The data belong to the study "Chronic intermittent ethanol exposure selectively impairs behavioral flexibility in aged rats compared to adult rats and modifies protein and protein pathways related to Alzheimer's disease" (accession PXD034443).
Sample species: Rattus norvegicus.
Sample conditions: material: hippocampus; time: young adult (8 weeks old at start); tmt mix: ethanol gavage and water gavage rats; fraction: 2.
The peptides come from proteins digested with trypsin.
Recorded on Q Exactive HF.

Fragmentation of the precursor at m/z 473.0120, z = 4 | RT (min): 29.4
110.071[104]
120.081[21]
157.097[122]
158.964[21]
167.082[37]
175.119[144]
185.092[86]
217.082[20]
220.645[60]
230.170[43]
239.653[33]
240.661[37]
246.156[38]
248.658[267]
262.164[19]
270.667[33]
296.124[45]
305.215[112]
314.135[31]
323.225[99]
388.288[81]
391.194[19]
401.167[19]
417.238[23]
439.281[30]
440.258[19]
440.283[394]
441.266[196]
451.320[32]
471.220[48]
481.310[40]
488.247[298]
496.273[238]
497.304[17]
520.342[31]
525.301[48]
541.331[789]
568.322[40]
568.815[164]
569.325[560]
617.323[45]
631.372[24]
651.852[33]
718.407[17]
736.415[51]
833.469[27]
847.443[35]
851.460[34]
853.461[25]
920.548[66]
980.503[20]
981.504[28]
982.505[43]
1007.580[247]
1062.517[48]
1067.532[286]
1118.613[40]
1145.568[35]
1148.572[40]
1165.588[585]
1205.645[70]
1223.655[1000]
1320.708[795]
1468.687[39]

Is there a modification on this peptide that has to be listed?
Yes, it bears a TMTpro tag on the N-terminus and a TMTpro tag on K7.

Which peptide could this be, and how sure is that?
[TMTpro]-TYPSESK[TMTpro]PSER
Confidence in the match: confident
Lower-ranked matches: none close

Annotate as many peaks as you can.
157.10 [internal PS-CO] | 167.08 [internal PS-H2O] | 175.12 [y1] | 185.09 [internal PS] | 217.08 [internal SE] | 296.12 [internal PSE-H2O] | 305.22 [whole tag] | 314.14 [internal PSE] | 391.19 [y3] | 401.17 [internal PSES] | 471.22 [y4-NH3] | 488.25 [y4] | 520.34 [internal SK[TMTpro]] | 541.33 [a2] | 568.82 [y7²⁺] | 569.33 [b2] | 651.85 [y9-H2O²⁺] | 736.42 [internal SESK[TMTpro]] | 833.47 [internal PSESK[TMTpro]] | 920.55 [y5] | 1007.58 [y6] | 1118.61 [y7-H2O] | 1205.65 [y8-H2O] | 1223.66 [y8] | 1320.71 [y9]

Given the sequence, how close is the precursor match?
The calculated m/z comes out at 473.0120, for an error of +0.1 ppm.

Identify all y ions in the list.
y1, y3, y4, y5, y6, y7, y8 and y9.

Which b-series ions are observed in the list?
b2.

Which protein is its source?
Secretogranin-3 (Scg3, F1M7L6), residues 60 to 70.